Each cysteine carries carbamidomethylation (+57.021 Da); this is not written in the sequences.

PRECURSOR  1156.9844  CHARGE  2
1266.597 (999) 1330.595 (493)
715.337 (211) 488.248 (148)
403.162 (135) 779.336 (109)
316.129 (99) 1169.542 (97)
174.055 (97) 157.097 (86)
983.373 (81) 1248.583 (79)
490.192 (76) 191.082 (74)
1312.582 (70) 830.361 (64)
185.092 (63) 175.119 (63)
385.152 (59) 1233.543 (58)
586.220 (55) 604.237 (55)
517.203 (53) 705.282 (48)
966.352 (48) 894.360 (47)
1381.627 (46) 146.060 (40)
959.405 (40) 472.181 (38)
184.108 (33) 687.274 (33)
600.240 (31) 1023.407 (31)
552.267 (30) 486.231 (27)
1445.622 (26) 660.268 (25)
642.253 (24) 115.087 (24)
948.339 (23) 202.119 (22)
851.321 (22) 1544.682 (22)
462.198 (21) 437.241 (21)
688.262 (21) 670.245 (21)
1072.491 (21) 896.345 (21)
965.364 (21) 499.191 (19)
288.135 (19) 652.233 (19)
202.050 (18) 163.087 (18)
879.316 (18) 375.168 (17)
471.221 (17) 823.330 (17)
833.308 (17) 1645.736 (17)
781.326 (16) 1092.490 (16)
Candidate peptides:
1) SPW[Dioxidation]SNTYDPPLEDGSM[Oxidation]PSER (prob. 0.90)
Mods: dioxidation on W3 and oxidation on M16; Elemental formula: C97H141N25O39S; Calculated monoisotopic mass: 2311.9539 Da; Intensity explained: 83%; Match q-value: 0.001; Residues the ladder does not order: S1-P2, P10-L11, G14-M16, P17-E19
Matched peaks:
| m/z | ion |
|---|---|
| 157.097 | a2 |
| 175.119 | y1 |
| 185.092 | b2 |
| 288.135 | int(PW[Dioxidation]-CO) |
| 316.129 | int(PW[Dioxidation]) |
| 375.168 | a3 |
| 385.152 | b3-H2O |
| 403.162 | b3 |
| 437.241 | int(PPLE) |
| 462.198 | a4 |
| 471.221 | y4-NH3 |
| 472.181 | b4-H2O |
| 488.248 | y4 |
| 490.192 | b4 |
| 517.203 | int(PW[Dioxidation]SN) |
| 552.267 | int(PPLED) |
| 604.237 | b5 |
| 687.274 | b6-H2O |
| 688.262 | b6-NH3 |
| 705.282 | b6 |
| 715.337 | y7-CH4SO |
| 779.336 | y7 |
| 830.361 | y8-CH4SO |
| 851.321 | b7-NH3 |
| 894.360 | y8 |
| 959.405 | y9-CH4SO |
| 965.364 | b8-H2O |
| 966.352 | b8-NH3 |
| 983.373 | b8 |
| 1023.407 | y9 |
| 1072.491 | y10-CH4SO |
| 1169.542 | y11-CH4SO |
| 1233.543 | y11 |
| 1266.597 | y12-CH4SO |
| 1312.582 | y12-H2O |
| 1330.595 | y12 |
| 1381.627 | y13-CH4SO |
| 1445.622 | y13 |
| 1544.682 | y14-CH4SO |
| 1645.736 | y15-CH4SO |

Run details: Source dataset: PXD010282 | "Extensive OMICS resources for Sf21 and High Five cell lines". Organisms in this study: Spodoptera frugiperda and Trichoplusia ni. Sample details: strain: Sf21; material: cells; extract: tryptic peptides, high pH reversed-phase prefractionated; method: MaxQuant Andromeda peak list, HCD FTMS. Digestion was done with trypsin. Fragment peaks have been charge-reduced to 1+ wherever their charge could be determined.